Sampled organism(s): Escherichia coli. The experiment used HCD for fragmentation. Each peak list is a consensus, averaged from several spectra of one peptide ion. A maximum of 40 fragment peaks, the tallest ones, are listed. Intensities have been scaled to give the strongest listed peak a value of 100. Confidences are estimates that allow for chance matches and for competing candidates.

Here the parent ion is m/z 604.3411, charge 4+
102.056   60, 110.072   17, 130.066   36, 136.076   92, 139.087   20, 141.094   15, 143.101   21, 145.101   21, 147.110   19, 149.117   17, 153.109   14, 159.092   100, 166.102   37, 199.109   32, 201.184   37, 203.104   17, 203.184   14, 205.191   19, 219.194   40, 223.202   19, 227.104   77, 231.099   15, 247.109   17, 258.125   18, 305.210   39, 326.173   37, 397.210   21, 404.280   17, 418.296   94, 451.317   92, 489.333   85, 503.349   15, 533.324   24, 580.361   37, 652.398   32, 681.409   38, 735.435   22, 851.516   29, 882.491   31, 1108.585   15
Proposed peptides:
#1 [iTRAQ8plex]-IAYTEPEVAWVGLTEK[iTRAQ8plex] [secure, 99%]
Elemental formula: C98[13C]14H176N24[15N]2O32
Protein: Dihydrolipoyl dehydrogenase (lpdA, P0A9P0)
Protein's organism: Escherichia coli
Fragment assignments: 102.06 immonium E, 136.08 immonium Y, 159.09 immonium W, 199.11 internal EP-CO, 203.10 internal TE-CO, 227.10 internal EP, 231.10 internal TE, 258.13 internal AW, 305.21 tag ion, 326.17 internal PEV, 397.21 internal PEVA, 418.30 b1, 451.32 y1, 489.33 b2, 580.36 y2, 652.40 b3, 681.41 y3, 735.44 b4-H2O, 851.52 y5, 882.49 b5, 1108.59 b7